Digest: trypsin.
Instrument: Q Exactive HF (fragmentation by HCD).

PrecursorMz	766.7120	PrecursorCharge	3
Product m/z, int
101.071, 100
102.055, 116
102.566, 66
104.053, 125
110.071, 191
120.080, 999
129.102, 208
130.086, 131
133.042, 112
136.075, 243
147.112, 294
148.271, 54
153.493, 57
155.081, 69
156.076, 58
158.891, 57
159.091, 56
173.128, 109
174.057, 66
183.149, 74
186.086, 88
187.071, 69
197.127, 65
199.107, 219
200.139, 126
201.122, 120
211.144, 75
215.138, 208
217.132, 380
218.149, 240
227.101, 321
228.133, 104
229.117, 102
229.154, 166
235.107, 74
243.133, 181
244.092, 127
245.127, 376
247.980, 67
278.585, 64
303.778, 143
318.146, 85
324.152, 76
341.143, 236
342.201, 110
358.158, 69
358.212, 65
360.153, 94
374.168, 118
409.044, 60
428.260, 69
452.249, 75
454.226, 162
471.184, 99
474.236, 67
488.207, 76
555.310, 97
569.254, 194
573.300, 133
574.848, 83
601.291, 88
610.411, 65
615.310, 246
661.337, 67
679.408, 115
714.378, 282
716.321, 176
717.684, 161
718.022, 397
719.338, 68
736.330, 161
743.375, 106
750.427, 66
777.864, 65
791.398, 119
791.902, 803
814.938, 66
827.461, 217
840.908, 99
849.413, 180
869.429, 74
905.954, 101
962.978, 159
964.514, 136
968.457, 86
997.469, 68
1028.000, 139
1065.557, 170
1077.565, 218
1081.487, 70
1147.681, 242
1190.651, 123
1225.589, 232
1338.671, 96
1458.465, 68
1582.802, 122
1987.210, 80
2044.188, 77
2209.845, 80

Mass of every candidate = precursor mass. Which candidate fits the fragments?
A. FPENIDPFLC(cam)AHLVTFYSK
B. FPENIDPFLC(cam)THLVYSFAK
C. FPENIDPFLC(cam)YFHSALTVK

B
Matched b and y ions per candidate: 17 for A, 22 for B and 15 for C.

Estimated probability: 99%
Peak annotations: 147.112 = y1, 218.149 = y2, 452.249 = y4, 615.310 = y5, 714.378 = y6, 827.461 = y7, 964.514 = y8, 1065.557 = y9, 1225.589 = y10, 1338.671 = y11, 743.375 = y12²⁺, 1582.802 = y13, 791.902 = y13²⁺, 849.413 = y14²⁺, 905.954 = y15²⁺, 962.978 = y16²⁺, 717.684 = y18³⁺, 245.127 = b2, 374.168 = b3, 488.207 = b4, 601.291 = b5, 716.321 = b6, 736.330 = b12²⁺, 129.102 = y1-H2O, 130.086 = y1-NH3, 200.139 = y2-H2O, 201.122 = y2-NH3, 661.337 = y11-NH3²⁺, 840.908 = y14-NH3²⁺, 471.184 = b4-NH3, 217.132 = a2, 573.300 = a5, 199.107 = internal PE-CO, 227.101 = internal PE, 228.133 = internal NI, 229.117 = internal ID, 235.107 = internal SF, 244.092 = internal EN, 341.143 = internal PEN, 358.212 = internal PFL, 360.153 = internal DPF, 454.226 = internal PENI, 569.254 = internal PENID, 102.055 = Imm-E, 110.071 = Imm-H, 120.080 = Imm-F, 133.042 = Imm-C(cam), 136.075 = Imm-Y, 718.022 = y18³⁺ iso1